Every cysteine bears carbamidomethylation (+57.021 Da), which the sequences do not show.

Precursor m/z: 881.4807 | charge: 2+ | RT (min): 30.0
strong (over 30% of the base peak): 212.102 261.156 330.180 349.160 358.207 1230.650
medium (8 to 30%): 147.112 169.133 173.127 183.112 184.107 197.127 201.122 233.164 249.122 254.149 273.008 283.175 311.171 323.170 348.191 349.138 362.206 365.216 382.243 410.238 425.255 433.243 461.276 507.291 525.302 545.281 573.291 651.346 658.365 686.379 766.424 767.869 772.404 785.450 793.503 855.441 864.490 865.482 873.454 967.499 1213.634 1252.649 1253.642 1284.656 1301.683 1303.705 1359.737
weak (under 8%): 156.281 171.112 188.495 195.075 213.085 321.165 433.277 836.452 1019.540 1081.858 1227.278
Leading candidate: VTFLAPNHPVLNTPNK (secure)
Modified residues: none
Chemical formula: C81H128N22O22
Theoretical neutral mass: 1760.9574 Da
Mass error: -6.0 ppm
Backbone bonds with an ion: 12 of 15
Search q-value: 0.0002
Observed mass: 1760.947 Da
Order taken from the database: V1-T2, P6-N7, H8-P9
Labelled peaks:
m/z 147.11: y1
m/z 169.13: internal PV-CO
m/z 173.13: a2
m/z 183.11: b2-H2O
m/z 184.11: internal PN-CO
m/z 197.13: internal PV
m/z 201.12: b2
m/z 212.10: internal PN
m/z 249.12: internal TF
m/z 261.16: y2
m/z 330.18: b3-H2O
m/z 348.19: b3
m/z 349.16: internal PNH
m/z 358.21: y3
m/z 362.21: internal TFL
m/z 433.24: y8-NH3^2+
m/z 433.28: a4
m/z 461.28: b4
m/z 525.30: internal PVLNT
m/z 545.28: internal PNHPV
m/z 573.29: y5
m/z 651.35: y12^2+
m/z 658.37: internal PNHPVL
m/z 686.38: y6
m/z 772.40: y14-H2O^2+
m/z 785.45: y7
m/z 864.49: y8-H2O
m/z 865.48: y8-NH3
m/z 1019.54: y9
m/z 1213.63: y11-NH3
m/z 1230.65: y11
m/z 1284.66: y12-NH3
m/z 1301.68: y12
m/z 1303.71: b12

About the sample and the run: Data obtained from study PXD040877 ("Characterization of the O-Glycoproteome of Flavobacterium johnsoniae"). Sampled organism(s): Flavobacterium johnsoniae UW101. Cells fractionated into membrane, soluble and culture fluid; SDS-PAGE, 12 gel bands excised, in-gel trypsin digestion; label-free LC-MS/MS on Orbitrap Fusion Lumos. Experimental condition: strain: UW101; material: soluble fraction; extract: SDS-PAGE gel bands, trypsin digest. enzyme=trypsin. Instrument used: Orbitrap Fusion Lumos.